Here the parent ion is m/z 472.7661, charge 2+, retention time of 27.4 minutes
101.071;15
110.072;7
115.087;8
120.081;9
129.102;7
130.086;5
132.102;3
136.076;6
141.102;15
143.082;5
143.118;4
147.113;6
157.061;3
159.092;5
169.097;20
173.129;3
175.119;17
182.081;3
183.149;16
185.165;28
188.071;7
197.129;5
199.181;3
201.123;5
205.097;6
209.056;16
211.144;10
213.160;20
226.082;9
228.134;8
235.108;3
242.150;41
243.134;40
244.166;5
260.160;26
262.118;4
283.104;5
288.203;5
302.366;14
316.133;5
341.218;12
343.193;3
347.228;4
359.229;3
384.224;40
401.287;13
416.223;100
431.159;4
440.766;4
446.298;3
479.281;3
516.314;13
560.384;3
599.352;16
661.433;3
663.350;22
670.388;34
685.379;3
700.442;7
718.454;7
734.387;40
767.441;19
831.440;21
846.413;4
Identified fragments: 175.119 -> y1 | 183.149 -> a2 | 211.144 -> b2 | 288.203 -> y2 | 316.133 -> internal-PAM[+15.9949] | 384.224 -> y7-CH4SO²⁺ | 401.287 -> y3 | 416.223 -> y7²⁺ | 431.159 -> internal-PAM[+15.9949]D | 440.766 -> p-CH4SO²⁺ | 516.314 -> y4 | 599.352 -> y5-CH4SO | 663.350 -> y5 | 670.388 -> y6-CH4SO | 734.387 -> y6 | 767.441 -> y7-CH4SO | 831.440 -> y7
Ranked matches:
1. LPAM[+15.9949]DLLR - 0.99
Mass error: +1.6 ppm | Share of listed intensity explained: 47%

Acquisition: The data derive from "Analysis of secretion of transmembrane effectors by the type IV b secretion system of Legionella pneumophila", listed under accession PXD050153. The origin of the sample is Legionella pneumophila. Enzymatic digestion was performed using trypsin. The spectra come from Q Exactive, and fragmentation was by HCD.